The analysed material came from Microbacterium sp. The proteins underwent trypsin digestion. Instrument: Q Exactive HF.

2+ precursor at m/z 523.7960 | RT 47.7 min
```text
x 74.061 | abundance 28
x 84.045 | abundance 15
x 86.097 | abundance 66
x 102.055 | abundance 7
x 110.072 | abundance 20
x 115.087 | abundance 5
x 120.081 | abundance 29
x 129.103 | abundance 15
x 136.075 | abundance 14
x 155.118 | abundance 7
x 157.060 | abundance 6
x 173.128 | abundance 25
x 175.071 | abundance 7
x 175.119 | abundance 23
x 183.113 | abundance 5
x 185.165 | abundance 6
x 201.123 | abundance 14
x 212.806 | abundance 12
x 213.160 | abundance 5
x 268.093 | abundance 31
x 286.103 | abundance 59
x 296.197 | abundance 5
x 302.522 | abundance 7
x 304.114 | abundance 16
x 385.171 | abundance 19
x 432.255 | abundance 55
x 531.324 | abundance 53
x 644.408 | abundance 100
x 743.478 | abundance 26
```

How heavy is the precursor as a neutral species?
M = (m/z − 1.00728) × 2 = 1045.577 Da.

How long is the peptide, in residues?
10 residues.

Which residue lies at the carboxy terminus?
R, arginine.

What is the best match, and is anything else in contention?
* DSTVLVGSIR (prob. 99%)

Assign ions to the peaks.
{"imm. T": 74.06, "imm. L/I": 86.10, "internal-TV-CO": 173.13, "a2": 175.07, "y1": 175.12, "internal-TV-H2O": 183.11, "internal-VL-CO": 185.17, "internal-TV": 201.12, "internal-VL": 213.16, "b3-H2O": 286.10, "b3": 304.11, "b4-H2O": 385.17, "y4": 432.26, "y5": 531.32, "y6": 644.41, "y7": 743.48}

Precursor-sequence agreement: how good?
The m/z should be 523.7957 in theory, so the error is +0.6 ppm.

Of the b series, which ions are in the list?
b3.